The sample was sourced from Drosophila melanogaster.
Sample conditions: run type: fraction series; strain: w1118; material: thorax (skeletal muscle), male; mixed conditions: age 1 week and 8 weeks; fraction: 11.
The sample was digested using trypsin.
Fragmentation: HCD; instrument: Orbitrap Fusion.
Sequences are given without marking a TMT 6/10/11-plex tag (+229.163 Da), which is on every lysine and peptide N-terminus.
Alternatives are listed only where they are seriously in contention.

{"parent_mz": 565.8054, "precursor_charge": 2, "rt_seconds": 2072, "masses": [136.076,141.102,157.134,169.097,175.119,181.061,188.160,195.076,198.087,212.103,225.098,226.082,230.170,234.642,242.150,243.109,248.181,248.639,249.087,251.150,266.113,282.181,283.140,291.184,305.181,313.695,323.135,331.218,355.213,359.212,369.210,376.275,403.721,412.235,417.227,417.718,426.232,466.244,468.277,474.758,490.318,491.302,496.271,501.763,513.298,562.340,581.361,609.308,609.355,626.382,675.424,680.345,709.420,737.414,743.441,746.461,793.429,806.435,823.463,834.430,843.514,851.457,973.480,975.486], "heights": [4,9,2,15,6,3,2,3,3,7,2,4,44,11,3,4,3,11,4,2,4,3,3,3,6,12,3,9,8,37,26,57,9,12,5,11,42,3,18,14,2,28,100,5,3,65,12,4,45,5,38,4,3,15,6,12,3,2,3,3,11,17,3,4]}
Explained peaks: 175.119: y1, 359.212: b1, 609.308: b3, 793.429: b5, 331.218: a1, 136.076: immonium Y, 230.170: whole tag
Peptide call: ESYIAYR
Confidence: 0.90
PTMs: only the fixed ones
Elemental formula: C49[13C]4H80N11[15N]O15
Calculated monoisotopic mass: 1129.5971 Da
Error: -0.7 ppm
Share of listed intensity explained: 13%
Backbone bonds with an ion: 4 of 6
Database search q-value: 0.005
Source protein: Neprilysin-2 (Nep2, A0A0B4K692)
Residues: 681-687
Taxon: Drosophila melanogaster
Neutral mass: 1129.596 Da
Residues the ladder does not order: S2-Y3, I4-A5
Likely co-fragmented peptide: EHLQNPAIADK [z=3] - 376.275: y1, 491.302: y2, 496.271: b2, 562.340: y3, 609.355: b3, 675.424: y4, 737.414: b4, 746.461: y5, 843.514: y6, 851.457: b5